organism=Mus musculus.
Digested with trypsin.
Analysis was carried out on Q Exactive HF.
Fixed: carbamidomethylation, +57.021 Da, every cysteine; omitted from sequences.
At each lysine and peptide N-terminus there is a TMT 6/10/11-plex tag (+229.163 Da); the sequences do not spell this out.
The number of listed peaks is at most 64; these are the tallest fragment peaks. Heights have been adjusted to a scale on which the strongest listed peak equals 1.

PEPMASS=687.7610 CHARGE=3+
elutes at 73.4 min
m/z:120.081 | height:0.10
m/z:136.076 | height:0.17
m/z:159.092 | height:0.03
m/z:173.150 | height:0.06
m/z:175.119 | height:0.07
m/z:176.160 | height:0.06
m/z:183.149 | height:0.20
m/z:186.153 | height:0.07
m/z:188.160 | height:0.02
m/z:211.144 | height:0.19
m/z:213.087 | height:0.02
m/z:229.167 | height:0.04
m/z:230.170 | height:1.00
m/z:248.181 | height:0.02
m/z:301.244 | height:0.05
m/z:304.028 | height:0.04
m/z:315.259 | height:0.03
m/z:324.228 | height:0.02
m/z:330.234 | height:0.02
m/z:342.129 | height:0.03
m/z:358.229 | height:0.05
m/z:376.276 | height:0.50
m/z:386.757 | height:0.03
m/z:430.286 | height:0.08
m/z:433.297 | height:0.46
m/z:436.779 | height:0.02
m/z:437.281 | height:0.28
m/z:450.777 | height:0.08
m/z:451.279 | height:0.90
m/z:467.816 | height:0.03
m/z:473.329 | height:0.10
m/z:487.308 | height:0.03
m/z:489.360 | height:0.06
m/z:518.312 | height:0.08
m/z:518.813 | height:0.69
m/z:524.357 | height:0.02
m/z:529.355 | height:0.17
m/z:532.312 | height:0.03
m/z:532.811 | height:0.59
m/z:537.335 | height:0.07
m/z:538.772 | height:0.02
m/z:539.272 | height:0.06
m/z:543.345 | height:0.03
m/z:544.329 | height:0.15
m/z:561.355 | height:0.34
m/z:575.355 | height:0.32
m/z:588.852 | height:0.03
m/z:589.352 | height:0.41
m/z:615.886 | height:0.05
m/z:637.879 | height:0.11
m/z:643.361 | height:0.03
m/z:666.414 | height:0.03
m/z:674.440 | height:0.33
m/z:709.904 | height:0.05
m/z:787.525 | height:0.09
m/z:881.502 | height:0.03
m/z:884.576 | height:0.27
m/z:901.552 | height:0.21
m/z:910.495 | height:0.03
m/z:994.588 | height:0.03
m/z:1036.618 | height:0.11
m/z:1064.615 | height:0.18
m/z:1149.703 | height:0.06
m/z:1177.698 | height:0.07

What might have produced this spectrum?
- QKGEYLPLLQGK (prob. 99%)

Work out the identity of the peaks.
intact tag at 230.170, b4^2 at 451.279, b5^2 at 532.811, y1 at 376.276, y2 at 433.297, b6^2 at 589.352, y3 at 561.355, y4 at 674.440, y6 at 884.576, b4 at 901.552, internal-LP-CO at 183.149, internal-LP at 211.144, b5 at 1064.615, imm Y at 136.076, y3-NH3 at 544.329, b7^2 at 637.879, a5 at 1036.618, y5 at 787.525, b6 at 1177.698, a6 at 1149.703, b1 at 358.229, b3^2 at 386.757, y3-H2O at 543.345, internal-LPL at 324.228, a1 at 330.234

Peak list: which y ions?
y1, y2, y3, y4, y5 and y6.

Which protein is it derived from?
Ornithine transcarbamylase, mitochondrial (Otc, P11725), residues 69 to 80.

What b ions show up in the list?
b1, b3, b4, b5, b6 and b7.

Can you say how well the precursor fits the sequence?
Taking 687.7607 as the calculated m/z, the error equals +0.4 ppm.